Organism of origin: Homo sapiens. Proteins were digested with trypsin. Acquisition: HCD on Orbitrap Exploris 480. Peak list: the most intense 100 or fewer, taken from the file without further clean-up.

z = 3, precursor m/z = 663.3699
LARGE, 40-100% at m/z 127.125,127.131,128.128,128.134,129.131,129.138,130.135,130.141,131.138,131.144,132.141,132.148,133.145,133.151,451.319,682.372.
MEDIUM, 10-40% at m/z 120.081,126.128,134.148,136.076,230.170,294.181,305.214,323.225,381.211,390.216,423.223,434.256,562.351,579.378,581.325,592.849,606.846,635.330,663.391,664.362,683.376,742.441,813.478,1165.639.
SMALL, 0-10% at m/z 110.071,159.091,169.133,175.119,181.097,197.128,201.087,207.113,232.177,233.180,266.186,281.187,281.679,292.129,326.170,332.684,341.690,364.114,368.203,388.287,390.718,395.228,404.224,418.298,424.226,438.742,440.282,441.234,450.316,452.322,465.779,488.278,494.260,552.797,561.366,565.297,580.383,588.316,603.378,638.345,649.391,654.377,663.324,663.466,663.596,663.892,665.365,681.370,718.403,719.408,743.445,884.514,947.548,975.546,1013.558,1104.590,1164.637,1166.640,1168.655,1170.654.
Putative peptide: [+304.2071]-EFTPPVQ[+0.9840]AAYQK[+304.2071] 99%
PTMs: a TMTpro tag on the N-terminus, deamidation on Q7 and a TMTpro tag on K12 | Molecular formula: C80[13C]14H144N16[15N]4O26 | Calculated monoisotopic mass: 1987.0912 Da | Precursor mass error: -1.7 ppm | Matched intensity: 78% | Protein: Hemoglobin subunit beta (HBB, P68871) | Precursor neutral mass: 1987.088 Da | Order not fixed by the main ion series: P4-V6
Annotation: 120.081 -> immonium F; 126.128 -> reporter; 127.125 -> reporter; 127.131 -> reporter; 128.128 -> reporter; 128.134 -> reporter; 129.131 -> reporter; 129.138 -> reporter; 130.135 -> reporter; 130.141 -> reporter; 131.138 -> reporter; 131.144 -> reporter; 132.141 -> reporter; 132.148 -> reporter; 133.145 -> reporter; 133.151 -> reporter; 134.148 -> reporter; 136.076 -> immonium Y; 169.133 -> int PV-CO; 197.128 -> int PV; 201.087 -> int Q[+0.9840]A; 281.679 -> y2-NH3 2+; 292.129 -> int YQ; 294.181 -> int PPV; 305.214 -> whole tag; 326.170 -> int PVQ[+0.9840]; 395.228 -> int TPPV; 423.223 -> int PPVQ[+0.9840]; 424.226 -> int PPVQ[+0.9840] M+1; 434.256 -> b1; 451.319 -> y1; 452.322 -> y1 M+1; 494.260 -> int PPVQ[+0.9840]A; 561.366 -> y2-H2O; 562.351 -> y2-NH3; 565.297 -> int PPVQ[+0.9840]AA; 579.378 -> y2; 580.383 -> y2 M+1; 581.325 -> b2; 654.377 -> a3; 682.372 -> b3; 683.376 -> b3 M+1; 742.441 -> y3; 743.445 -> y3 M+1; 813.478 -> y4; 884.514 -> y5; 947.548 -> a6; 975.546 -> b6; 1013.558 -> y6; 1104.590 -> b7